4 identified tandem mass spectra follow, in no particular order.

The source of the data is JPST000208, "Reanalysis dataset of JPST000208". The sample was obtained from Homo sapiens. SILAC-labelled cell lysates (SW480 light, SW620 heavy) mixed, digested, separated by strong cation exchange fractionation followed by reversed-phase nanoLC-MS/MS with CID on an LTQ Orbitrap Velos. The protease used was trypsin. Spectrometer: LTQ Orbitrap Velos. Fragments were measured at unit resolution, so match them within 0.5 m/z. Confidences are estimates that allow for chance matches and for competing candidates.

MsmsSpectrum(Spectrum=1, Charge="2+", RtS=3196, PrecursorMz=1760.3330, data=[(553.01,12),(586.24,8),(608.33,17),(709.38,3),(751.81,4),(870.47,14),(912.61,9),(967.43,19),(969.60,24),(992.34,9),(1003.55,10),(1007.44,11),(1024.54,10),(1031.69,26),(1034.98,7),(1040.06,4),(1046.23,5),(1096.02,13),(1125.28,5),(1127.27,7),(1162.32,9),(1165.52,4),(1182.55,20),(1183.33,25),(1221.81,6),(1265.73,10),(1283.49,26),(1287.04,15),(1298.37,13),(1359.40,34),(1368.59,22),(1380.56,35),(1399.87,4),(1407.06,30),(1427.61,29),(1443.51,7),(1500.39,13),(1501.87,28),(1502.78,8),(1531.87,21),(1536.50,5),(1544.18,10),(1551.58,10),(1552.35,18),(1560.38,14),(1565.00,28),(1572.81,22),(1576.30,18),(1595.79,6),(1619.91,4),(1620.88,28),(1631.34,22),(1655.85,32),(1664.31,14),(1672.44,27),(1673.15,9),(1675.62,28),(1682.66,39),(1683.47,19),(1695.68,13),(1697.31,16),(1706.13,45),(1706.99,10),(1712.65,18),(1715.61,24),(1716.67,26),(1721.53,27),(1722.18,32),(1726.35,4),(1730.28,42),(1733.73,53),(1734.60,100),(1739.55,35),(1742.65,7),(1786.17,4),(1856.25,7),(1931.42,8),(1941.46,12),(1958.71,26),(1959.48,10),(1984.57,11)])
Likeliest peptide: GLTEGLHGFHVHEFGDNTAGC(cam)TSAGPHFNPLSR
Confidence: good, 90%
Molecular formula: C153H223N47O48S; Theoretical neutral mass: 3518.6174 Da; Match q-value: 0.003; Protein match: Superoxide dismutase [Cu-Zn] (SOD1, P00441); Measured neutral mass: 3518.651 Da; Order not shown by the fragments: G1-E4, L6-F14, G15-D16, T18-A19, S23-A24, H27-F28, N29-S32
Ions assigned: 1733.73 b16, 1672.44 y16, 1283.49 y12, 1716.67 b16-H2O 13C, 1958.71 y19, 1715.61 b16-H2O, 1531.87 y28^2, 1182.55 y11, 967.43 y8, 1560.38 y29^2, 870.47 y7, 1500.39 y14, 553.01 b6-H2O, 1007.44 y9-NH3, 1024.54 y9, 1673.15 b32^2, 586.24 y5, 1443.51 y13, 1165.52 y11-NH3

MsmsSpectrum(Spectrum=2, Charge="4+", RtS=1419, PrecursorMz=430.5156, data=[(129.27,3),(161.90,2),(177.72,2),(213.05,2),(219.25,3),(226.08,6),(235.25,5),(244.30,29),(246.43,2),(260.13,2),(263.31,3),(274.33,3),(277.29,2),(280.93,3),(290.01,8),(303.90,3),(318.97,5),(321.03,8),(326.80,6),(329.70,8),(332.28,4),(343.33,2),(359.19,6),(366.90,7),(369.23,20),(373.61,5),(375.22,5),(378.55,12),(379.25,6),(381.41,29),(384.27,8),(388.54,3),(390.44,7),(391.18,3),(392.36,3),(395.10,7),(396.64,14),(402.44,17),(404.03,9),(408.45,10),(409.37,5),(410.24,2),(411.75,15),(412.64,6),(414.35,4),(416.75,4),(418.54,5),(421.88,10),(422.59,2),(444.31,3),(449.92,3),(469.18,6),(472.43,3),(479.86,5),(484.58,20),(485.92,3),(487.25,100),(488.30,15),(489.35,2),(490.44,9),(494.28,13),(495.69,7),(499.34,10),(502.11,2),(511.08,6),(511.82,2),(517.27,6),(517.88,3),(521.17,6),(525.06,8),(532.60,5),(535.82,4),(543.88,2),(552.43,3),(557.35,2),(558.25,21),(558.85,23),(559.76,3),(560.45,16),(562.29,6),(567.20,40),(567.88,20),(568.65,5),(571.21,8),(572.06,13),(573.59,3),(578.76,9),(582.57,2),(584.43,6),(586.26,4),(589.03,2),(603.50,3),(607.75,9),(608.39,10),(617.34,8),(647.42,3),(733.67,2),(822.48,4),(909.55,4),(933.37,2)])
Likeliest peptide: HSPKKPVIVFVPSRK
Confidence: firm, 98%
Molecular formula: C81H135N23O18; Theoretical neutral mass: 1718.0355 Da; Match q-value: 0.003; Protein match: U5 small nuclear ribonucleoprotein 200 kDa helicase (SNRNP200, O75643); Measured neutral mass: 1718.033 Da; Order not shown by the fragments: H1-S2, P3-K5, P6-V9, P12-K15
Ions assigned: 487.25 y4, 567.20 b10^2, 244.30 y4^2, 381.41 y10^3, 558.25 b10-H2O^2, 560.45 b5-H2O, 411.75 b11^3, 488.30 y4 13C, 494.28 b9^2, 499.34 y13^3, 290.01 b5^2, 617.34 b11^2

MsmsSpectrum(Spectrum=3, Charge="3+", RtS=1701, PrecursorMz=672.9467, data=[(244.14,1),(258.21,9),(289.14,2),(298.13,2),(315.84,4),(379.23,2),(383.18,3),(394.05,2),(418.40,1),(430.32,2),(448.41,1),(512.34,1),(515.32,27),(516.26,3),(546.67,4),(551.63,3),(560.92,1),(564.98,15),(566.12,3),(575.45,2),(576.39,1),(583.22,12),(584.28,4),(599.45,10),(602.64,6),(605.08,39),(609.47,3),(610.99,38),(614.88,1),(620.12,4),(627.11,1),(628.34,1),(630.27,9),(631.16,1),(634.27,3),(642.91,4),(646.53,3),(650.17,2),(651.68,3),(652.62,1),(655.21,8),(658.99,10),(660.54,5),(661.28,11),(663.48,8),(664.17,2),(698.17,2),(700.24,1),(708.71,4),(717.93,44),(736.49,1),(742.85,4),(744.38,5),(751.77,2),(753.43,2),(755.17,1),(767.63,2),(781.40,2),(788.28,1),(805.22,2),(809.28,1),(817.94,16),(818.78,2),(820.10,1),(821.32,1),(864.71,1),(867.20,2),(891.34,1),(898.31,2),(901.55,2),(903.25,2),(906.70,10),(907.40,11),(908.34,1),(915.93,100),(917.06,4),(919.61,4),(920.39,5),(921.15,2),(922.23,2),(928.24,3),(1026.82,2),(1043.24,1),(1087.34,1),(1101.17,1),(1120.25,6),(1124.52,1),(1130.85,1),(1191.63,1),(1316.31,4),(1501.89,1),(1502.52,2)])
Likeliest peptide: SVPVTVDDDDDDNDPENR
Confidence: firm, 99%
Molecular formula: C79H121N23O39; Theoretical neutral mass: 2015.8192 Da; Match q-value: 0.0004; Protein match: Transcriptional regulator ATRX (ATRX, P46100); Measured neutral mass: 2015.818 Da; Order not shown by the fragments: S1-V2, P3-V4, T5-V6, P15-R18
Ions assigned: 915.93 y16^2, 717.93 y12^2, 515.32 y4, 817.94 y14^2, 583.22 b6, 258.21 y4^2, 630.27 y5, 602.64 y10^2, 744.38 y6, 660.54 y11^2, 708.71 y12-H2O^2, 584.28 b6 13C, 315.84 y5^2, 742.85 b14-H2O^2, 516.26 y4 13C, 383.18 b4, 430.32 y7^2, 751.77 b14^2, 631.16 y5 13C

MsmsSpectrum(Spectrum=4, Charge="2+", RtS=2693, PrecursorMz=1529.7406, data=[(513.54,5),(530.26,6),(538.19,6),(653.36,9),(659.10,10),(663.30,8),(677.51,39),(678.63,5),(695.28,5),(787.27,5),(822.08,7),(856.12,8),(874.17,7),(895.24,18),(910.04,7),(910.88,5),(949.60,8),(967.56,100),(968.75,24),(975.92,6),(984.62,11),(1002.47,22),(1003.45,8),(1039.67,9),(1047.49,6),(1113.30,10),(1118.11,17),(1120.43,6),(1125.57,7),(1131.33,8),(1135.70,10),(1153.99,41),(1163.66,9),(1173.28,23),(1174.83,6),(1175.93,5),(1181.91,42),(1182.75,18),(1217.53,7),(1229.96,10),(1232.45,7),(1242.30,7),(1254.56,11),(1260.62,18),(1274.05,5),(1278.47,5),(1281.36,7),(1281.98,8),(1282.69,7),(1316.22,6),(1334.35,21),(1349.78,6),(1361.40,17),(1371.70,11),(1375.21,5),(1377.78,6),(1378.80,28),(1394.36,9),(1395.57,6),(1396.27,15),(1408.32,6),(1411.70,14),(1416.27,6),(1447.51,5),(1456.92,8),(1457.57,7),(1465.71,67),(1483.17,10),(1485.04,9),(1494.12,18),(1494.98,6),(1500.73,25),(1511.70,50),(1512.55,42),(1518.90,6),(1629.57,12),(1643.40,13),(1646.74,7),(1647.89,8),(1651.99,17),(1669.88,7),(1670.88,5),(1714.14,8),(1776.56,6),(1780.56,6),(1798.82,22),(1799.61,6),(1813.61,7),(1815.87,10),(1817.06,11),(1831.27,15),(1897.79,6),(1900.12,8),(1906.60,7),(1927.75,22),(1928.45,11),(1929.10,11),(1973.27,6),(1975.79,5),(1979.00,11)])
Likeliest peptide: LLQIIDRDGEEEEEEEEPLDESSVKK
Confidence: firm, 99%
Molecular formula: C128H208N32O54; Theoretical neutral mass: 3057.4514 Da; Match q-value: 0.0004; Protein match: Beta-catenin-like protein 1 (CTNNBL1, Q8WYA6); Measured neutral mass: 3057.467 Da; Order not shown by the fragments: L1-D6, R7-D8, G9-E11, P18-D20, E21-K26
Ions assigned: 967.56 b8, 1181.91 y20^2, 677.51 y6, 1500.73 y13-H2O, 968.75 b8 13C, 1002.47 y9, 1798.82 b15, 1927.75 b16, 1260.62 y11, 1411.70 b12, 1371.70 y12-H2O, 984.62 y9-H2O, 1135.70 b10-H2O, 949.60 b8-H2O, 1003.45 y9 13C, 1125.57 a10, 1282.69 b11, 1669.88 b14, 530.26 y5-H2O, 1670.88 b14 13C, 678.63 y6 13C